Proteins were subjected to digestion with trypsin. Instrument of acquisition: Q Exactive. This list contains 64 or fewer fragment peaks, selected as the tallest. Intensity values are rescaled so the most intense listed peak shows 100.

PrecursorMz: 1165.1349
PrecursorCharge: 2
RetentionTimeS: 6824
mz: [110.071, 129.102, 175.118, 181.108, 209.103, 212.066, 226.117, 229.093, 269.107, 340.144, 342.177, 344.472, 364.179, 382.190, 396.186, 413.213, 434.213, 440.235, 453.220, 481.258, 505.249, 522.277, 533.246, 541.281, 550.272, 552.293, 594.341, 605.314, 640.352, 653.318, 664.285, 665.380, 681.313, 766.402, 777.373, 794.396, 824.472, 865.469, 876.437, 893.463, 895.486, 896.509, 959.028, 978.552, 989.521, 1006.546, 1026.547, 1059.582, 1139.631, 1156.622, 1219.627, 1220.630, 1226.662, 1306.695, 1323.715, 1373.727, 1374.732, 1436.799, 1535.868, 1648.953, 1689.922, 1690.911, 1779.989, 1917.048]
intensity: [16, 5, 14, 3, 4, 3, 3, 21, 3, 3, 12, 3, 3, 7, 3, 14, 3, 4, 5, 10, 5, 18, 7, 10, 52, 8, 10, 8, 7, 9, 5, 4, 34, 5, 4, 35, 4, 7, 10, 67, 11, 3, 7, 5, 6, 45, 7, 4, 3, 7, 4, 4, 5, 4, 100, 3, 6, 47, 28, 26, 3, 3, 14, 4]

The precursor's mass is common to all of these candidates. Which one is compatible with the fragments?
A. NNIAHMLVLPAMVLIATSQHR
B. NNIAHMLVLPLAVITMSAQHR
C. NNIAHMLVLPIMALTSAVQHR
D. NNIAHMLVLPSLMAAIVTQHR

D (NNIAHMLVLPSLMAAIVTQHR). Matched b and y ions: 18 for A, 18 for B, 18 for C and 24 for D.

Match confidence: 99%
Peak assignments:
175.12: y1
440.24: y3
541.28: y4
640.35: y5
824.47: y7
1026.55: y9
1139.63: y10
1226.66: y11
1323.72: y12
1436.80: y13
1535.87: y14
1648.95: y15
1779.99: y16
1917.05: y17
959.03: y17 2+
229.09: b2
342.18: b3
413.21: b4
550.27: b5
681.31: b6
794.40: b7
893.46: b8
1006.55: b9
1689.92: b16
1306.70: y12-NH3
212.07: b2-NH3
396.19: b4-NH3
533.25: b5-NH3
664.29: b6-NH3
777.37: b7-NH3
876.44: b8-NH3
989.52: b9-NH3
522.28: a5
653.32: a6
766.40: a7
865.47: a8
978.55: a9
1156.62: prec-NH3 2+
181.11: int(AH-CO)
209.10: int(AH)
269.11: int(HM)
340.14: int(AHM)
382.19: int(HML)
481.26: int(HMLV)
110.07: imm(H)
1690.91: b16 isotope